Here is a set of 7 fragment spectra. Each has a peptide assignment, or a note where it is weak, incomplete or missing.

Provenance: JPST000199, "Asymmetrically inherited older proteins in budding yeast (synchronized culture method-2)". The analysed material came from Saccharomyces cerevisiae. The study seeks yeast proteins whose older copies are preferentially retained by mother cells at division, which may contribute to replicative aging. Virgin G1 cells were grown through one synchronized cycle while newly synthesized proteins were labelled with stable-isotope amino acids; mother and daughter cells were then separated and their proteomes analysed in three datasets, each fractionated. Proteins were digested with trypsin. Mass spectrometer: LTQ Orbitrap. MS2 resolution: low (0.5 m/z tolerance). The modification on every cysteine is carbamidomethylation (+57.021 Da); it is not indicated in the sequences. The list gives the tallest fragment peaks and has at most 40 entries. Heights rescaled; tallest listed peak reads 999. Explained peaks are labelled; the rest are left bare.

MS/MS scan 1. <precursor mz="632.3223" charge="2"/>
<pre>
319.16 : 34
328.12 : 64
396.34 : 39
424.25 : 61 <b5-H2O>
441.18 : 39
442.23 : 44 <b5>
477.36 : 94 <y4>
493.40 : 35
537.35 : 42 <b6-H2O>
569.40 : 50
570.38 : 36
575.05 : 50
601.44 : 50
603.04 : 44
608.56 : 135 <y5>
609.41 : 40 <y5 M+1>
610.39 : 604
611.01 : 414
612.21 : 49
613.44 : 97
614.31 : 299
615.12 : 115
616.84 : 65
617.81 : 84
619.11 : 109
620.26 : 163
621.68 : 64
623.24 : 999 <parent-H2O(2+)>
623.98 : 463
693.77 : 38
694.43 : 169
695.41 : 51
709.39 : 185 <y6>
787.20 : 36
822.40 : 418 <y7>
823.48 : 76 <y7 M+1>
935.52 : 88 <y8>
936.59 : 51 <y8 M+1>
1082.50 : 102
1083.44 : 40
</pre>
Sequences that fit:
- GPSSIITMSTNR	90%
Modified residues: none
Theoretical neutral mass: 1262.6289 Da
Explained intensity: 40%
Bond coverage: 5 of 11

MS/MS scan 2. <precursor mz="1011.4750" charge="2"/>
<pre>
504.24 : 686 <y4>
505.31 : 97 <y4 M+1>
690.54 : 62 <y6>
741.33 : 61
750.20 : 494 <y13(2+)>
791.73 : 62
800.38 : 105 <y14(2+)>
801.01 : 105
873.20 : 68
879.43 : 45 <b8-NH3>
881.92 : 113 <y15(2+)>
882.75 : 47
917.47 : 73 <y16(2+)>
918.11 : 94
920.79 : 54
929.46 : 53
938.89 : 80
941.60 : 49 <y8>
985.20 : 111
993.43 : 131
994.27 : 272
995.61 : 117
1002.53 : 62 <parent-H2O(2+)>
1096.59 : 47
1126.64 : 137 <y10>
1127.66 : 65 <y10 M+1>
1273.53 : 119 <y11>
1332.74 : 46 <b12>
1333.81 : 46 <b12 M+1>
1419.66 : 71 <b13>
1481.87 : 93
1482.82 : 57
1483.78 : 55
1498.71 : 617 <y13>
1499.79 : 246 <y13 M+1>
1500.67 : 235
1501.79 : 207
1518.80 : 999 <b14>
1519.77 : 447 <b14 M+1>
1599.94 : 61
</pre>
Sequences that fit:
- STAYTPQFGQNHSVPMEK	99%
Modified residues: none
Theoretical neutral mass: 2020.9313 Da
Explained intensity: 69%
Bond coverage: 10 of 17

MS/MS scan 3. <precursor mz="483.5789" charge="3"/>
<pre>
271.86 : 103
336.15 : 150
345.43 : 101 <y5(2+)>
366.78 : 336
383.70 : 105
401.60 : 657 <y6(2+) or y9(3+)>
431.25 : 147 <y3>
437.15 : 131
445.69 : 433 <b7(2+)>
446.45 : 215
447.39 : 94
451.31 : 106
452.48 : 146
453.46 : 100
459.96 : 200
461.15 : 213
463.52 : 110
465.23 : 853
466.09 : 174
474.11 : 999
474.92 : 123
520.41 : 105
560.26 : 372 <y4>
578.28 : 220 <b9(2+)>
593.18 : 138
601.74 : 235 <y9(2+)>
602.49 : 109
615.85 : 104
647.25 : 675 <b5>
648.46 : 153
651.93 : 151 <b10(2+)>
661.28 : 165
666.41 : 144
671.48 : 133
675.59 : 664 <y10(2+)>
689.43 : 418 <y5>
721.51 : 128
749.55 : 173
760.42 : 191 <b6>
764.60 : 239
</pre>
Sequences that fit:
- VFREDIEEHFK	99%
Modified residues: none
Theoretical neutral mass: 1447.7096 Da
Explained intensity: 43%
Bond coverage: 8 of 10

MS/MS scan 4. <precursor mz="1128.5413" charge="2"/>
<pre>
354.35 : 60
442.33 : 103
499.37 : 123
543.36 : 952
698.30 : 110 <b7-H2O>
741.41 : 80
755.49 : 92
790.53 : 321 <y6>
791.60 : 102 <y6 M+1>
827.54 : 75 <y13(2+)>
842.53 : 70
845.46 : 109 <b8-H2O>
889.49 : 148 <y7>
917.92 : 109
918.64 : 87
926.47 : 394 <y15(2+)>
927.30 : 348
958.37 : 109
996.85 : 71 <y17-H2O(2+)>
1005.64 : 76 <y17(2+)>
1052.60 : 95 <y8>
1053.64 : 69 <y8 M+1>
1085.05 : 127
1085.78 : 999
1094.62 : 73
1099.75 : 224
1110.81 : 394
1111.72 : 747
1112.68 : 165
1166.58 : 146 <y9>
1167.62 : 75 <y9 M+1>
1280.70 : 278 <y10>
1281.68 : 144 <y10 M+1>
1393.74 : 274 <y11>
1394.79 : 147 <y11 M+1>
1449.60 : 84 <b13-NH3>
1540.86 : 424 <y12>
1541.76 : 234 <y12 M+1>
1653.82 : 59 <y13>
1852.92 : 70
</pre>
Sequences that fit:
- MDGTPTLFLNNYVCQQLNK	99%
Modified residues: only the fixed ones
Theoretical neutral mass: 2255.0715 Da
Explained intensity: 41%
Bond coverage: 10 of 18

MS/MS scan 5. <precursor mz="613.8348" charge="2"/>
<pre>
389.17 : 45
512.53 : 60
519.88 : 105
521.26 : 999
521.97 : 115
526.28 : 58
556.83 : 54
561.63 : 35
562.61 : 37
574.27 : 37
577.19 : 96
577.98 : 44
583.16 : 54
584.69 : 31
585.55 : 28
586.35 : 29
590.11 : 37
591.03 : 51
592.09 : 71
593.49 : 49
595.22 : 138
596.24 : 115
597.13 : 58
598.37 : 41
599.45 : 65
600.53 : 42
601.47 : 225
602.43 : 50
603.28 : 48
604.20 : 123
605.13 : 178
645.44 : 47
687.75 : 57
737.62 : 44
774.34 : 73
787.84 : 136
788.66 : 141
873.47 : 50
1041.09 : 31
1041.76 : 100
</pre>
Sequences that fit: not identified

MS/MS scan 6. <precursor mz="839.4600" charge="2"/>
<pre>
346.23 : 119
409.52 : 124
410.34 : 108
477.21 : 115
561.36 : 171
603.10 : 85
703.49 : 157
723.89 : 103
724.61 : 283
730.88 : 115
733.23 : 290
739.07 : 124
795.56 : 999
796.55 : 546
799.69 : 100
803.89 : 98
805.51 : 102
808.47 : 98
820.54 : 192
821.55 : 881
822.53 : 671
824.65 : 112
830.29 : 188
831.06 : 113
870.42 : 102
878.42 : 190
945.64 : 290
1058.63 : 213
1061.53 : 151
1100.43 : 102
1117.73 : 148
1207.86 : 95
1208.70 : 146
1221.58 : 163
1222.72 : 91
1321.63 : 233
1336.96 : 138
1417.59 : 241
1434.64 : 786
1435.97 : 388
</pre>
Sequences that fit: no peptide assigned

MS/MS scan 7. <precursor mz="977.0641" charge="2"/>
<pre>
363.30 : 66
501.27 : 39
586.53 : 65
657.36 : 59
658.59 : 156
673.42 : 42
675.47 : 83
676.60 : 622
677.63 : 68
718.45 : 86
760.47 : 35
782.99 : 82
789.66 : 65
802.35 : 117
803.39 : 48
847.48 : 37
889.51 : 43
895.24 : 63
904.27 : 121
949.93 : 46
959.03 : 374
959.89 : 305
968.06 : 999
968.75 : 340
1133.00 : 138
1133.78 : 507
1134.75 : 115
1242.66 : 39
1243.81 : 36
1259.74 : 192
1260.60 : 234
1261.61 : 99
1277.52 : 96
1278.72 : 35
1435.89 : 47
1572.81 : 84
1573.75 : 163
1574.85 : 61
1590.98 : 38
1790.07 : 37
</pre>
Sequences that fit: unknown